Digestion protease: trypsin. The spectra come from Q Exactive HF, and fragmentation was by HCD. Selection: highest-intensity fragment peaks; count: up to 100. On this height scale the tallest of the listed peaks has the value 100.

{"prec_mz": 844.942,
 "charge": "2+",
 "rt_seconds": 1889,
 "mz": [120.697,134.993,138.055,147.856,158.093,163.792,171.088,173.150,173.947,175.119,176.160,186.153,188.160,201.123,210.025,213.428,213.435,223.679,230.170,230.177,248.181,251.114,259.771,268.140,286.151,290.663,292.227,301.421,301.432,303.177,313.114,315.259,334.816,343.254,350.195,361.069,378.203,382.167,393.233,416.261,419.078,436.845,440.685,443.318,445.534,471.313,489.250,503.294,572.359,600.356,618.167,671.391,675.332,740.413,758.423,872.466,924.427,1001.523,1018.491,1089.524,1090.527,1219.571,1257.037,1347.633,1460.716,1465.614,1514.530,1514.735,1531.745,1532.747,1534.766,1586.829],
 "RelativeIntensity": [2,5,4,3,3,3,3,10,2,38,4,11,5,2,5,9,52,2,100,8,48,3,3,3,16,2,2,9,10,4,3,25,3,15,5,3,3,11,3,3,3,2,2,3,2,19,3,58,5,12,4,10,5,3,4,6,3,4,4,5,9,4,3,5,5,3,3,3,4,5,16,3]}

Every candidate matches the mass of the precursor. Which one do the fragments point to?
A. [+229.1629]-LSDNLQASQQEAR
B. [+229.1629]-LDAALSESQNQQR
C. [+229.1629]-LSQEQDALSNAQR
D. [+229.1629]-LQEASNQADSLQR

D, peptide [+229.1629]-LQEASNQADSLQR. Matches (b and y ions) = 3 for A, 6 for B, 5 for C and 12 for D.

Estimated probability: 99%
Fragment annotation: 158.093 = y1-NH3, 175.119 = y1, 230.170 = tag ion, 286.151 = y2-NH3, 303.177 = y2, 315.259 = a1, 343.254 = b1, 416.261 = y3, 443.318 = a2, 471.313 = b2, 503.294 = y4, 572.359 = a3, 600.356 = b3, 671.391 = b4, 740.413 = b5-H2O, 758.423 = b5, 872.466 = b6, 1018.491 = y9, 1089.524 = y10